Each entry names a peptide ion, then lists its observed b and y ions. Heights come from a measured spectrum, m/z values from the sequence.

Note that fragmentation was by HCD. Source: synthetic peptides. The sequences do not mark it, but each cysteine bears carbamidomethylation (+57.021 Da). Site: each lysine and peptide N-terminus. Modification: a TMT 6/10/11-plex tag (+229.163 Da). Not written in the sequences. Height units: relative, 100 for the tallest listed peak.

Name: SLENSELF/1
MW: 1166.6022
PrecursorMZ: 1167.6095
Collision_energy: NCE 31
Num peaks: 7
317.202 24 b(1)
430.286 25 b(2)
559.329 46 b(3)
673.372 32 b(4)
760.404 31 b(5)
889.446 100 b(6)
1002.531 50 b(7)

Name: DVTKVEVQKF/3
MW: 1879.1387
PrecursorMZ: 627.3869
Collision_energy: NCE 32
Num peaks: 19
166.086 6 y(1)
345.197 45 b(1)
444.266 26 b(2)
451.789 44 b(4) 2+
501.323 24 b(5) 2+
523.344 27 y(2)
545.313 40 b(3)
565.845 100 b(6) 2+
615.379 24 b(7) 2+
651.403 48 y(3)
668.424 16 y(7) 2+
679.408 35 b(8) 2+
718.948 24 y(8) 2+
750.471 54 y(4)
768.482 39 y(9) 2+
879.514 43 y(5)
978.582 17 y(6)
1130.682 14 b(6)
1229.751 11 b(7)

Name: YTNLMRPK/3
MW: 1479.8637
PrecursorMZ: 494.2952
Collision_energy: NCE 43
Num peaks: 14
237.168 8 y(2) 2+
376.276 36 y(1)
380.739 2 y(4) 2+
393.234 25 b(1)
437.281 2 y(5) 2+
473.328 100 y(2)
504.779 7 b(6) 2+
544.826 10 y(7) 2+
608.324 71 b(3)
721.408 26 b(4)
760.470 2 y(4)
852.449 9 b(5)
987.597 2 y(6)
1088.645 4 y(7)

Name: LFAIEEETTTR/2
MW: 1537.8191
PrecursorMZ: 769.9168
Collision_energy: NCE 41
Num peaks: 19
175.119 69 y(1)
276.167 19 y(2)
343.254 93 b(1)
377.214 11 y(3)
478.262 40 y(4)
490.323 75 b(2)
561.360 100 b(3)
607.305 28 y(5)
674.444 54 b(4)
736.347 27 y(6)
803.486 45 b(5)
865.390 13 y(7)
932.529 27 b(6)
978.474 11 y(8)
1049.511 17 y(9)
1061.572 12 b(7)
1162.619 3 b(8)
1196.579 22 y(10)
1364.715 6 b(10)

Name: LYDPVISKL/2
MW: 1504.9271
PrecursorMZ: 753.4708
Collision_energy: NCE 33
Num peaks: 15
343.254 27 b(1)
489.360 5 y(2)
506.318 13 b(2)
576.392 15 y(3)
621.345 100 b(3)
687.924 11 b(8) 2+
689.476 8 y(4)
718.397 1 b(4)
788.544 2 y(5)
817.466 5 b(5)
885.597 59 y(6)
930.550 4 b(6)
1000.624 6 y(7)
1017.582 1 b(7)
1163.687 8 y(8)

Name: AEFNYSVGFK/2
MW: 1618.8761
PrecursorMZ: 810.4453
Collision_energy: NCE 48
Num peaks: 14
301.207 78 b(1)
376.276 36 y(1)
430.250 100 b(2)
523.344 11 y(2)
577.318 29 b(3)
580.366 26 y(3)
679.434 8 y(4)
691.361 45 b(4)
766.466 5 y(5)
854.425 14 b(5)
929.529 2 y(6)
941.457 8 b(6)
1040.525 1 b(7)
1097.547 1 b(8)

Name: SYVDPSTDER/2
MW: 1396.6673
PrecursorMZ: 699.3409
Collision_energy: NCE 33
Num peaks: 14
175.119 13 y(1)
304.162 51 y(2)
317.202 7 b(1)
480.266 8 b(2)
579.334 8 b(3)
694.361 100 b(4)
704.321 96 y(6)
819.348 2 y(7)
878.446 2 b(6)
918.416 2 y(8)
979.493 1 b(7)
1081.480 2 y(9)
1094.520 17 b(8)
1223.563 3 b(9)

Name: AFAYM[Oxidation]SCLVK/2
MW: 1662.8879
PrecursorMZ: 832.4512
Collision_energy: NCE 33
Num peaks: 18
301.207 72 b(1)
376.276 100 y(1)
448.276 59 b(2)
475.344 34 y(2)
519.313 68 b(3)
588.428 15 y(3)
682.376 39 b(4)
748.459 18 y(4)
829.412 5 b(5)
835.491 27 y(5)
916.444 2 b(6)
982.526 4 y(6)
1076.474 3 b(7)
1145.590 3 y(7)
1189.558 5 b(8)
1216.627 3 y(8)
1288.627 5 b(9)
1363.695 2 y(9)

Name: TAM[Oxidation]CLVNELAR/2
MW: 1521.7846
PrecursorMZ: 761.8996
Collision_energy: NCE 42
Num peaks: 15
175.119 100 y(1)
246.156 14 y(2)
331.218 50 b(1)
359.240 43 y(3)
402.255 41 b(2)
488.283 8 y(4)
549.290 8 b(3)
561.276 3 y(9) 2+
602.326 9 y(5)
701.394 9 y(6)
709.321 11 b(4)
814.478 26 y(7)
822.405 5 b(5)
921.474 2 b(6)
974.509 10 y(8)

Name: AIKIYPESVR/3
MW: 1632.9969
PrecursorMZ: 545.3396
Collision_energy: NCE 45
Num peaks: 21
175.119 100 y(1)
274.187 10 y(2)
294.161 1 y(5) 2+
301.207 57 b(1)
361.219 42 y(3)
386.278 73 b(3) 2+
414.291 28 b(2)
442.820 65 b(4) 2+
490.262 6 y(4)
524.352 57 b(5) 2+
572.878 2 b(6) 2+
587.315 40 y(5)
610.864 5 y(8) 2+
637.400 18 b(7) 2+
667.406 7 y(9) 2+
680.916 4 b(8) 2+
750.378 23 y(6)
771.549 8 b(3)
863.462 17 y(7)
884.633 5 b(4)
1220.720 2 y(8)

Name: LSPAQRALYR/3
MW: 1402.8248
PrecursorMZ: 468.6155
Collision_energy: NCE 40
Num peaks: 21
175.119 57 y(1)
338.182 13 y(2)
339.706 2 y(5) 2+
343.254 29 b(1)
403.735 1 y(6) 2+
430.286 100 b(2)
439.254 1 y(7) 2+
441.772 22 b(6) 2+
451.266 13 y(3)
477.290 12 b(7) 2+
487.780 12 y(8) 2+
522.303 33 y(4)
527.339 2 b(3)
531.296 12 y(9) 2+
533.832 10 b(8) 2+
598.376 23 b(4)
615.364 5 b(9) 2+
726.435 6 b(5)
882.536 2 b(6)
974.553 2 y(8)
1061.585 1 y(9)

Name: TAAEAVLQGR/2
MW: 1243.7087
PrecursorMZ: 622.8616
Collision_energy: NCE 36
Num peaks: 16
175.119 35 y(1)
232.140 9 y(2)
331.218 22 b(1)
360.199 5 y(3)
402.255 16 b(2)
473.283 23 y(4)
572.352 7 y(5)
602.335 49 b(4)
643.389 42 y(6)
673.372 97 b(5)
772.431 100 y(7)
843.468 28 y(8)
885.524 34 b(7)
914.505 54 y(9)
1013.583 8 b(8)
1070.604 17 b(9)